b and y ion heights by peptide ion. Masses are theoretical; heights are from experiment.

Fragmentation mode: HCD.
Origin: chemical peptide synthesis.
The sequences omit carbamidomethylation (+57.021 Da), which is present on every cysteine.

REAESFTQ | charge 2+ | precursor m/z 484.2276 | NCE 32
(147.076, 100) [y(1)]
(720.331, 63) [b(6)]
(573.263, 57) [b(5)]
(821.379, 42) [b(7)]
(248.124, 41) [y(2)]
(486.231, 30) [b(4)]
(411.193, 13) [b(7) 2+]

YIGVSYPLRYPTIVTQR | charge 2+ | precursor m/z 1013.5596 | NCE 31
(175.119, 100) [y(1)]
(334.176, 73) [b(3)]
(814.478, 55) [y(7)]
(977.541, 55) [y(8)]
(277.155, 45) [b(2)]
(672.393, 27) [y(11) 2+]
(753.925, 27) [y(12) 2+]
(1049.578, 27) [b(9)]
(1622.894, 27) [b(14)]
(404.225, 18) [y(3)]
(433.245, 18) [b(4)]
(503.294, 18) [y(4)]
(1523.826, 18) [b(13)]
(303.178, 9) [y(2)]
(520.277, 9) [b(5)]
(797.441, 9) [y(13) 2+]
(875.486, 9) [y(15) 2+]
(1212.641, 9) [b(10)]

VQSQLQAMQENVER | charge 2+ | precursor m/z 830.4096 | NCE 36
(976.452, 100) [y(8)]
(1104.510, 89) [y(9)]
(905.415, 59) [y(7)]
(228.134, 57) [b(2)]
(1217.594, 53) [y(10)]
(1432.685, 51) [y(12)]
(175.119, 35) [y(1)]
(774.374, 35) [y(6)]
(517.273, 30) [y(4)]
(646.315, 21) [y(5)]
(315.166, 14) [b(3)]
(1345.653, 12) [y(11)]
(304.162, 11) [y(2)]
(403.230, 9) [y(3)]
(443.225, 5) [b(4)]
(556.309, 4) [b(5)]

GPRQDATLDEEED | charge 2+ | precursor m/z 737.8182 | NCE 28
(839.437, 100) [b(8)]
(1212.549, 83) [b(11)]
(954.464, 77) [b(9)]
(1083.506, 75) [b(10)]
(606.778, 70) [b(11) 2+]
(542.257, 61) [b(10) 2+]
(726.353, 46) [b(7)]
(671.299, 45) [b(12) 2+]
(477.736, 44) [b(9) 2+]
(263.087, 42) [y(2)]
(625.305, 39) [b(6)]
(134.045, 23) [y(1)]
(392.130, 21) [y(3)]
(554.268, 21) [b(5)]
(636.200, 13) [y(5)]
(521.173, 10) [y(4)]
(749.284, 8) [y(6)]
(311.183, 7) [b(3)]
(439.241, 6) [b(4)]
(850.331, 6) [y(7)]
(420.222, 5) [b(8) 2+]
(363.680, 2) [b(7) 2+]
(921.368, 2) [y(8)]

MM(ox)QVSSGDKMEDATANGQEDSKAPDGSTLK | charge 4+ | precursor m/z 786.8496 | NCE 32
(717.378, 100) [y(7)]
(279.083, 69) [b(2)]
(880.396, 61) [y(26) 3+]
(788.415, 58) [y(8)]
(505.298, 42) [y(5)]
(407.142, 39) [b(3)]
(716.849, 39) [y(14) 2+]
(913.419, 39) [y(27) 3+]
(956.105, 31) [y(28) 3+]
(809.389, 28) [y(16) 2+]
(773.871, 25) [y(15) 2+]
(895.432, 25) [y(18) 2+]
(147.113, 22) [y(1)]
(502.275, 22) [y(10) 2+]
(1003.542, 22) [y(10)]
(1118.569, 22) [y(11)]
(1247.611, 22) [y(12)]
(506.210, 19) [b(4)]
(851.385, 19) [y(25) 3+]
(859.913, 19) [y(17) 2+]
(952.945, 19) [y(19) 2+]
(1017.467, 17) [y(20) 2+]
(1082.987, 17) [y(21) 2+]
(260.197, 11) [y(2)]
(361.245, 11) [y(3)]
(822.375, 11) [y(24) 3+]
(916.510, 11) [y(9)]
(556.233, 8) [b(10) 2+]
(559.788, 8) [y(11) 2+]
(980.418, 8) [b(9)]
(359.193, 6) [y(7) 2+]
(458.759, 6) [y(9) 2+]
(620.325, 6) [y(6)]
(949.390, 6) [b(18) 2+]
(1204.548, 6) [y(23) 2+]
(1240.501, 6) [b(11)]
(1433.654, 6) [y(28) 2+]

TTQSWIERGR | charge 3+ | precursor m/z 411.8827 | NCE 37
(452.243, 100) [y(7) 2+]
(516.273, 54) [y(8) 2+]
(408.727, 36) [y(6) 2+]
(566.797, 32) [y(9) 2+]
(315.688, 30) [y(5) 2+]
(232.140, 28) [y(2)]
(194.624, 25) [y(3) 2+]
(175.119, 17) [y(1)]
(203.103, 17) [b(2)]
(517.284, 17) [y(4)]
(630.368, 13) [y(5)]
(259.146, 12) [y(4) 2+]
(388.242, 11) [y(3)]
(903.480, 5) [y(7)]
(816.448, 4) [y(6)]

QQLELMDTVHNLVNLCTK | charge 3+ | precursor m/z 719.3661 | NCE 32
(549.790, 100) [y(9) 2+]
(772.882, 83) [y(13) 2+]
(829.424, 79) [y(14) 2+]
(961.514, 64) [y(8)]
(707.361, 59) [y(12) 2+]
(408.191, 58) [y(3)]
(635.318, 54) [y(5)]
(1098.572, 52) [y(9)]
(893.945, 49) [y(15) 2+]
(248.160, 47) [y(2)]
(734.387, 47) [y(6)]
(950.487, 42) [y(16) 2+]
(257.124, 38) [b(2)]
(847.471, 35) [y(7)]
(649.848, 26) [y(11) 2+]
(147.113, 25) [y(1)]
(521.275, 22) [y(4)]
(599.324, 11) [y(10) 2+]
(370.208, 9) [b(3)]
(1197.641, 9) [y(10)]
(1413.715, 6) [y(12)]
(1298.688, 5) [y(11)]
(499.251, 4) [b(4)]
(1544.756, 2) [y(13)]
(598.292, 1) [b(10) 2+]
(612.335, 1) [b(5)]
(761.390, 1) [b(13) 2+]
(818.412, 1) [b(14) 2+]
(1005.493, 1) [b(17) 2+]
(1014.516, 1) [y(17) 2+]